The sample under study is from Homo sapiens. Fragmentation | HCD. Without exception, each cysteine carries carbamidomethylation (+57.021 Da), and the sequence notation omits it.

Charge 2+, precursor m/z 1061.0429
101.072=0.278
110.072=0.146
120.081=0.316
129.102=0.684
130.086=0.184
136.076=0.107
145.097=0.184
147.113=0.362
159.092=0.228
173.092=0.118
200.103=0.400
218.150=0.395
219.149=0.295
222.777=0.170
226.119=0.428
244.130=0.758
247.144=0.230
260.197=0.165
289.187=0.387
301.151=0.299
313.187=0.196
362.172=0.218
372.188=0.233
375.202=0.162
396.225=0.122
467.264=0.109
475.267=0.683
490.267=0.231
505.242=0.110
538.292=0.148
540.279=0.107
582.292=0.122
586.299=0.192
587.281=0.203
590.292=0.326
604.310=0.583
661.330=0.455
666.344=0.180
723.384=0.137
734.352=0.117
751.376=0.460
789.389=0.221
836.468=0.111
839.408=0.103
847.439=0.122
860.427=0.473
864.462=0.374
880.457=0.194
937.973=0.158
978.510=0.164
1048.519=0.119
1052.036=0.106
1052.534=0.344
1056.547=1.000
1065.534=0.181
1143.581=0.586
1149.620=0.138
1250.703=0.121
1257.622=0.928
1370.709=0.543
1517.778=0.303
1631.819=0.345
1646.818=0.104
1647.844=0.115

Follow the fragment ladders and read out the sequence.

The precursor at m/z 1061.0429, charge 2+, has a neutral mass of 2120.071 Da.

y ions, from the C-terminus, starting at water plus a proton (19.018):
y1 147.113: +128.095 = K
y2 218.150: +71.037 = A
y3 289.187: +71.037 = A
y4 475.267: +186.080 = W
y5 590.292: +115.025 = D
y6 661.330: +71.038 = A
y7 789.389: +128.059 = Q
y8 860.427: +71.038 = A
y10 1056.547: +196.120 = a mass that would fit P + V
y11 1143.581: +87.034 = S
y12 1257.622: +114.041 = N
y13 1370.709: +113.087 = L/I
y14 1517.778: +147.069 = F
y15 1631.819: +114.041 = N
Whole peptide (MH+) minus the last y ion: 489.26 = a stretch of undetermined residues

b series, read from the N-terminus, beginning at a proton (1.007):
b2 247.144: +246.137 = a mass that would fit F + V
b3 362.172: +115.028 = D
b4 490.267: +128.095 = K
b5 604.310: +114.043 = N
b6 751.376: +147.066 = F
b7 864.462: +113.086 = L/I
b8 978.510: +114.048 = N
b9 1065.534: +87.024 = S
b? 1646.818: +581.284 = a stretch of undetermined residues

What the steps support is <gap 246.137>DKNFLNS<gap 196.120>AQADWAAK; they leave the rest open. Mass does not tell L from I, so L stands for either.

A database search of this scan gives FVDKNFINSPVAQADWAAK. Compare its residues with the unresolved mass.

Gap 246.137 -> FV (246.137)
Gap 196.120 -> PV (196.121)
Peptide mass: 2120.069 Da (calculated).

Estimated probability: 0.99
Fragment assignments: 1056.55 y10; 1257.62 y12; 244.13 int(DK); 129.10 y1-H2O; 475.27 y4; 1143.58 y11; 604.31 b5; 1370.71 y13; 860.43 y8; 751.38 b6; 661.33 y6; 200.10 int(AQ); 218.15 y2; 289.19 y3; 864.46 b7; 147.11 y1; 1631.82 y15; 1052.53 p-NH3^2; 590.29 y5; 120.08 imm. F; 1517.78 y14; 219.15 a2; 101.07 imm. Q; 490.27 b4; 247.14 b2; 159.09 imm. W; 789.39 y7; 362.17 b3; 587.28 b5-NH3; 880.46 y16^2; 586.30 b5-H2O; 130.09 y1-NH3; 1065.53 b9; 978.51 b8; 375.20 int(NFI); 937.97 y17^2; 723.38 a6; 847.44 b7-NH3; 396.23 int(PVAQ); 582.29 int(PVAQAD); 1048.52 b9-NH3; 734.35 b6-NH3; 836.47 a7; 505.24 int(DKNF); 467.26 int(PVAQA); 1052.04 p-H2O^2; 1646.82 b15